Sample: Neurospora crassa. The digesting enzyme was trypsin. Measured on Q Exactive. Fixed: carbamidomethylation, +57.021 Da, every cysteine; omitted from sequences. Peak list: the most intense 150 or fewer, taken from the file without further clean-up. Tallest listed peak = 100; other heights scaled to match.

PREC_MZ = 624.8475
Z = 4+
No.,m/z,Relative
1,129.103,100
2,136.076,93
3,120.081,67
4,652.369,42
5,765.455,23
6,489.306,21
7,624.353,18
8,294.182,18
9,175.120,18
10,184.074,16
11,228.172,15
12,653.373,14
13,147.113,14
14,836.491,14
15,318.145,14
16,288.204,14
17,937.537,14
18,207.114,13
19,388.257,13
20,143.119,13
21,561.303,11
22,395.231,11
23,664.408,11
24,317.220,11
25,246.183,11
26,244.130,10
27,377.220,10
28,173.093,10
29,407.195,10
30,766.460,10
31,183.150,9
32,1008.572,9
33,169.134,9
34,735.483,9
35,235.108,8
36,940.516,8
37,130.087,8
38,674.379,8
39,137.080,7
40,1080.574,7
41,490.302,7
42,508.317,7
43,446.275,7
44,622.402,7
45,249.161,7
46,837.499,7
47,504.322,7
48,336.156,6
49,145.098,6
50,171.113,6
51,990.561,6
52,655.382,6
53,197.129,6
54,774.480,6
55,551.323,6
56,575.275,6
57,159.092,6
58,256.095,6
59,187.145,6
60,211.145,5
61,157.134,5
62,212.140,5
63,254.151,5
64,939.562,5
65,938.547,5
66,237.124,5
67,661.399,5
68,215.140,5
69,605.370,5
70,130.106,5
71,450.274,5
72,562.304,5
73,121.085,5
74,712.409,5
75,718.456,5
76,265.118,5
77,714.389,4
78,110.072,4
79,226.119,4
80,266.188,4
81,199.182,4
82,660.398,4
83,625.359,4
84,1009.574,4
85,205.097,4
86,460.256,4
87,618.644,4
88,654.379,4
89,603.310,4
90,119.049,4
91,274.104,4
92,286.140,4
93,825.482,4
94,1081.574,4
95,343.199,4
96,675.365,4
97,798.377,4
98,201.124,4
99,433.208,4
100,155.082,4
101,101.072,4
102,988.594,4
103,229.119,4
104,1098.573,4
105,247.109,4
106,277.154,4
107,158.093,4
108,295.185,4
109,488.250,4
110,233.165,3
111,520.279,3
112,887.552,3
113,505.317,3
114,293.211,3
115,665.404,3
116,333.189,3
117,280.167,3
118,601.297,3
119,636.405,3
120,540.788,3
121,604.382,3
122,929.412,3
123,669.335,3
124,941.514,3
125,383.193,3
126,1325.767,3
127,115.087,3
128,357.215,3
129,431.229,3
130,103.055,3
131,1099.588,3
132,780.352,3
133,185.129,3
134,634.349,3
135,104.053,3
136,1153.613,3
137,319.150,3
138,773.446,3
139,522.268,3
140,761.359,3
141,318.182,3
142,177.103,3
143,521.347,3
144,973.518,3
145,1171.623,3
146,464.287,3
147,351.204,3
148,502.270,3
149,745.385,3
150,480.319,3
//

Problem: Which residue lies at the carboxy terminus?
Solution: Residue: lysine (K).

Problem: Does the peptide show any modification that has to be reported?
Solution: No, there is none to report.

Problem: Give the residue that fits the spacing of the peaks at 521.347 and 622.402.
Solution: The match is threonine (T): gap 101.055, residue mass 101.048.

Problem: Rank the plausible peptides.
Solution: VKPPVTLFGLDGTYATALYTAAVK
Confidence: secure, 99%

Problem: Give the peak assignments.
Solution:
| m/z | ion |
|---|---|
| 120.08 | imm(F) |
| 121.09 | imm(F) M+1 |
| 129.10 | y1-18 |
| 130.09 | y1-17 |
| 130.11 | y1-18 M+1 |
| 136.08 | imm(Y) |
| 137.08 | imm(Y) M+1 |
| 143.12 | internal-GL-28 |
| 145.10 | internal-AT-28 |
| 147.11 | y1 |
| 155.08 | internal-AT-18 |
| 157.13 | internal-AL-28 |
| 169.13 | internal-PV-28 |
| 171.11 | internal-GL |
| 173.09 | internal-AT |
| 177.10 | internal-FG-28 |
| 185.13 | internal-AL |
| 187.15 | internal-TL-28 |
| 197.13 | internal-PV |
| 201.12 | internal-VT |
| 205.10 | internal-FG |
| 207.11 | internal-YA-28 |
| 211.15 | b2-17 |
| 215.14 | internal-TL |
| 226.12 | internal-ATA-18 |
| 228.17 | b2 |
| 229.12 | internal-LD |
| 235.11 | internal-YA |
| 237.12 | internal-TY-28 |
| 244.13 | internal-ATA |
| 246.18 | y2 |
| 247.11 | internal-TY-18 |
| 249.16 | internal-LY-28 |
| 256.10 | internal-DGT-18 |
| 265.12 | internal-TY |
| 274.10 | internal-DGT |
| 277.15 | internal-LY |
| 286.14 | internal-GLD |
| 294.18 | internal-PPV |
| 295.19 | internal-PPV M+1 |
| 317.22 | y3 |
| 318.15 | internal-TYA-18 |
| 318.18 | internal-LFG |
| 319.15 | internal-TYA-18 M+1 |
| 336.16 | internal-TYA |
| 343.20 | internal-TAAV |
| 357.22 | internal-ATAL |
| 388.26 | y4 |
| 395.23 | internal-PPVT |
| 407.20 | internal-YATA |
| 433.21 | internal-FGLD |
| 489.31 | y5 |
| 504.32 | b5-17 |
| 508.32 | internal-PPVTL |
| 521.35 | b5 |
| 604.38 | b6-18 |
| 605.37 | b6-17 |
| 622.40 | b6 |
| 652.37 | y6 |
| 653.37 | y6 M+1 |
| 654.38 | y6 M+2 |
| 655.38 | internal-PPVTLF |
| 718.46 | b7-17 |
| 735.48 | b7 |
| 765.46 | y7 |
| 766.46 | y7 M+1 |
| 836.49 | y8 |
| 837.50 | y8 M+1 |
| 937.54 | y9 |
| 938.55 | y9 M+1 |
| 939.56 | b9 |
| 990.56 | y10-18 |
| 1008.57 | y10 |
| 1009.57 | y10 M+1 |
| 1325.77 | b13 |